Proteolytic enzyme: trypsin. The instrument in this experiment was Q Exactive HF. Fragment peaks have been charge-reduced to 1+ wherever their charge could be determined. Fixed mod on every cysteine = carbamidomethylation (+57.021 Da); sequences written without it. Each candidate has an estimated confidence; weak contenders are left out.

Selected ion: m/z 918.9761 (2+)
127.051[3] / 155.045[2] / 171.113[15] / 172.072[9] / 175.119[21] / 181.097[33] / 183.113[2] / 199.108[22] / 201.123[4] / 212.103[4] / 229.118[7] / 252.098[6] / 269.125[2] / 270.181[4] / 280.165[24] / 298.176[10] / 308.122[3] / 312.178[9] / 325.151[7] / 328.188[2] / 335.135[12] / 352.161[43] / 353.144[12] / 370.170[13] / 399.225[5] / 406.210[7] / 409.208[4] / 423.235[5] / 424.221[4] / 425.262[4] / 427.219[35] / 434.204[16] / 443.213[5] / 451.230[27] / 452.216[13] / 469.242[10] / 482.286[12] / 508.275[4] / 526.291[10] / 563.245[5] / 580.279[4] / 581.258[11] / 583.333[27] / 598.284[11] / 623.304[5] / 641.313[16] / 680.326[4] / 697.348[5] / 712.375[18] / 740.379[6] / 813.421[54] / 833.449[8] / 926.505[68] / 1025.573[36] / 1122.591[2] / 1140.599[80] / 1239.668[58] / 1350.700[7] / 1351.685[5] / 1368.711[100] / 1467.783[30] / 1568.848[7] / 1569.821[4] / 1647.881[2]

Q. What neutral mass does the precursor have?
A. Result 1835.938 Da; calc: (m/z − 1.00728) × 2.

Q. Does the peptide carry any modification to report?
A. No reportable modification.

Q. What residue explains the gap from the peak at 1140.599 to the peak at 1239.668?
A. Peak-to-peak difference 99.069; matches valine (V), residue mass 99.068.

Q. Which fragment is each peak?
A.
mz,ion
175.12,y1
312.18,y2
425.26,y3
482.29,y4
583.33,y5
712.38,y6
813.42,y7
926.51,y8
1025.57,y9
1140.60,y10
1239.67,y11
1368.71,y12
1467.78,y13
833.45,y15 2+
172.07,b2
269.13,b3
370.17,b4
469.24,b5
598.28,b6
697.35,b7
1122.59,y10-H2O
1350.70,y12-H2O
1351.69,y12-NH3
1647.88,y15-H2O
155.05,b2-NH3
252.10,b3-NH3
352.16,b4-H2O
353.14,b4-NH3
451.23,b5-H2O
452.22,b5-NH3
580.28,b6-H2O
581.26,b6-NH3
680.33,b7-NH3
171.11,int GL
181.10,int PT-H2O
183.11,int TV-H2O
199.11,int PT
201.12,int TV
212.10,int NP
229.12,int VE
280.17,int PTV-H2O
298.18,int PTV
328.19,int VEV
427.22,int PTVE
443.21,int VEVD
526.29,int PTVEV
641.31,int PTVEVD

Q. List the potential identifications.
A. GNPTVEVDVLTETGLHR
ID confidence: confident, 99%